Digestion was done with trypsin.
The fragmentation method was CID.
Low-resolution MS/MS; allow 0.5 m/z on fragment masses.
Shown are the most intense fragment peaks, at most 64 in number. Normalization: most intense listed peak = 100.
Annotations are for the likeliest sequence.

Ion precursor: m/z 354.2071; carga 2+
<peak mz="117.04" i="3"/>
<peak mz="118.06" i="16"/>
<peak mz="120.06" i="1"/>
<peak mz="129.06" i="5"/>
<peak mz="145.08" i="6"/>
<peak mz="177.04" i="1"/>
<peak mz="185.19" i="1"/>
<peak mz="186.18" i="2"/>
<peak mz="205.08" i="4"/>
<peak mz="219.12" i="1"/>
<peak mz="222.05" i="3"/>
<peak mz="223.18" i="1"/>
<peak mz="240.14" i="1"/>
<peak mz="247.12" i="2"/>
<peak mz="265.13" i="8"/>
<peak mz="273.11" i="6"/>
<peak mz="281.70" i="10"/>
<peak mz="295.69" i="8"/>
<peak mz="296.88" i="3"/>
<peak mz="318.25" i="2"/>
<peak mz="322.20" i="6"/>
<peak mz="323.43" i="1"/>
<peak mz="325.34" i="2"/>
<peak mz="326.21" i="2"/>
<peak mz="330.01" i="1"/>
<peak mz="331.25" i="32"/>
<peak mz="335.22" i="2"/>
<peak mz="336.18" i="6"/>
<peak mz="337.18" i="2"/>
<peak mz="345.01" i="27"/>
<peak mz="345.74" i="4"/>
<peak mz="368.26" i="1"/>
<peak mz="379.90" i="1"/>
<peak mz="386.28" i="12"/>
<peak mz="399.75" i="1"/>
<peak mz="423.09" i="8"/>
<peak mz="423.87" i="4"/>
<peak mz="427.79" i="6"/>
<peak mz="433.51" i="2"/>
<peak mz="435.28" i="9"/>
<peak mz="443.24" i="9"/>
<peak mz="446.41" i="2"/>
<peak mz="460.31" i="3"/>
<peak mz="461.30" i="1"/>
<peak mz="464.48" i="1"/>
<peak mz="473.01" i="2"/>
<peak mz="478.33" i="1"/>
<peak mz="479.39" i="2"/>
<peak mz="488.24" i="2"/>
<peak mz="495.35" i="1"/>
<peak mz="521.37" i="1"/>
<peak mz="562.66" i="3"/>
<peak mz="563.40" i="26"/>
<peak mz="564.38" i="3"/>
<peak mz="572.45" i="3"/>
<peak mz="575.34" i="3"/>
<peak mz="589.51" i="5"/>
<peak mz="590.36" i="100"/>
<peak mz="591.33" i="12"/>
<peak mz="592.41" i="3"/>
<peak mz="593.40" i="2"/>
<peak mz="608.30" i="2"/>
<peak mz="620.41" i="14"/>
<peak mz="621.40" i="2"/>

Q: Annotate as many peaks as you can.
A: y1 +V 118.06; y2 +F 265.13; y3 +G 322.20; y4 +I 435.28; y5 +K 563.40; y6 +G 620.41; b2 +SG 145.08; b3 +K 273.11; b4 +I 386.28; b5 +G 443.24; b6 +F 590.36; b6++ 295.69; y2-H2O 247.12; a2 117.04; parent-H2O++ 345.01; y5 13C 564.38; b6 13C 591.33; y6 13C 621.40

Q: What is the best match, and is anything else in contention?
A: SGKIGFV, almost certain, 99%

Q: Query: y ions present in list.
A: y1, y2, y3, y4, y5 and y6.

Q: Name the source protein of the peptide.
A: ABC transporter guanosine-binding protein NupN (nupN, O05252), residues 164 to 170.

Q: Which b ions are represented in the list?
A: b2, b3, b4, b5 and b6.

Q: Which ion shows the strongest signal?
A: You are looking at b6 at m/z 590.36, which corresponds to the first 6 residues (SGKIGF), charge 1+.